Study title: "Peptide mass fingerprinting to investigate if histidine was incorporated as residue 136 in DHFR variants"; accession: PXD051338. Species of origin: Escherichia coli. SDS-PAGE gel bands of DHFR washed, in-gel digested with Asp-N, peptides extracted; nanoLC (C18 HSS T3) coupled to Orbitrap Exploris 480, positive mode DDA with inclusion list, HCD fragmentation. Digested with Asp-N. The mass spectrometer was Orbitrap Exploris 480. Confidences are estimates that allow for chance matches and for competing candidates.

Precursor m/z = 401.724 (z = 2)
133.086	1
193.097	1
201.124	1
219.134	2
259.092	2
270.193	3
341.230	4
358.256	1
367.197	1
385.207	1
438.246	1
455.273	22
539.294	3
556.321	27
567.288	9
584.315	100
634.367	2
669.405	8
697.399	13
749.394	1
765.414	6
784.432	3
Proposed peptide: RLANELS - secure, 99%
PTMs: none; Monoisotopic mass: 801.4345 Da; Explained intensity: 89%; Cleavages seen: 5 of 6; From protein: Small ribosomal subunit protein uS7 (rpsG, P66607); Location: 119-125; Organism: Escherichia coli; Peptide ends: one end was not made by the enzyme
Assignments:
m/z 584.315: b5
m/z 556.321: a5
m/z 455.273: b4
m/z 697.399: b6
m/z 567.288: b5-NH3
m/z 669.405: a6
m/z 341.230: b3
m/z 270.193: b2
m/z 219.134: y2
m/z 438.246: b4-NH3
m/z 201.124: y2-H2O